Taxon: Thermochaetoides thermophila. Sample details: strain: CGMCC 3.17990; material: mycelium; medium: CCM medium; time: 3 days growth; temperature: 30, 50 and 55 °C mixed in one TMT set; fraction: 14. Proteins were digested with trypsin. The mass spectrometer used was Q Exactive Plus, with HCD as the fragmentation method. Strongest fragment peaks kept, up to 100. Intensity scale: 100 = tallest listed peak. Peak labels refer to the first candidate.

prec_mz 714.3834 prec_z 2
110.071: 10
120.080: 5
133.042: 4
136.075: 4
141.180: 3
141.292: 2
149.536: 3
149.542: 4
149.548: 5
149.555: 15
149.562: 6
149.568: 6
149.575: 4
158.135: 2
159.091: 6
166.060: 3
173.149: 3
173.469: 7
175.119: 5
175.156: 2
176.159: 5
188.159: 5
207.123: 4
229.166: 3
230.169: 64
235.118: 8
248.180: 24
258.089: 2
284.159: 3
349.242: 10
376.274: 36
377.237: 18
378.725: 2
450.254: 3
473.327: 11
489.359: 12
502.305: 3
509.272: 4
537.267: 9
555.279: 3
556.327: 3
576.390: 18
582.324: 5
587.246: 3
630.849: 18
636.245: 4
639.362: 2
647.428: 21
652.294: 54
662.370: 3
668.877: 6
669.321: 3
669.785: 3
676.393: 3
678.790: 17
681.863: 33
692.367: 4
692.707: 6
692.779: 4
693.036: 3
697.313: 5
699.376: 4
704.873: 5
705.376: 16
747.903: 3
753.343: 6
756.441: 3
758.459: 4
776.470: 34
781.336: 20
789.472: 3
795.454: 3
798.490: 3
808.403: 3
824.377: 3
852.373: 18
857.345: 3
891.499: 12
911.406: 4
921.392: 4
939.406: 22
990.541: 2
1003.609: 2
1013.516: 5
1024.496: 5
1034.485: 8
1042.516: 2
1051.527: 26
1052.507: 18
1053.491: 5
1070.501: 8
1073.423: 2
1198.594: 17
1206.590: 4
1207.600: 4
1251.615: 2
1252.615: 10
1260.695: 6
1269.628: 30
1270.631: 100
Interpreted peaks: 376.274: y1, 489.359: y2, 576.390: y3, 647.428: y4, 776.470: y5, 891.499: y6, 1051.527: y7, 377.237: b1, 537.267: b2, 652.294: b3, 781.336: b4, 852.373: b5, 939.406: b6, 758.459: y5-H2O, 921.392: b6-H2O, 1034.485: b7-H2O, 349.242: a1, 509.272: a2, 753.343: a4, 824.377: a5, 911.406: a6, 705.376: precursor-H2O^2, 120.080: imm F, 133.042: imm C(cam), 230.169: cleaved tag
Sequence: [TMT6plex]-FC[Carbamidomethyl]DEASLK[TMT6plex]
Probability correct: 0.99
Mods: a TMT 6/10/11-plex tag on the N-terminus, carbamidomethylation on C2 and a TMT 6/10/11-plex tag on K8; Formula: C57[13C]8H104N12[15N]2O19S; Theoretical neutral mass: 1426.7532 Da; Bond coverage: 7 of 7; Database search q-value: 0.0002; Protein: MYND-type domain-containing protein (CTHT_0018760, G0S2W8); Measured neutral mass: 1426.752 Da; Residues the ladder does not order: none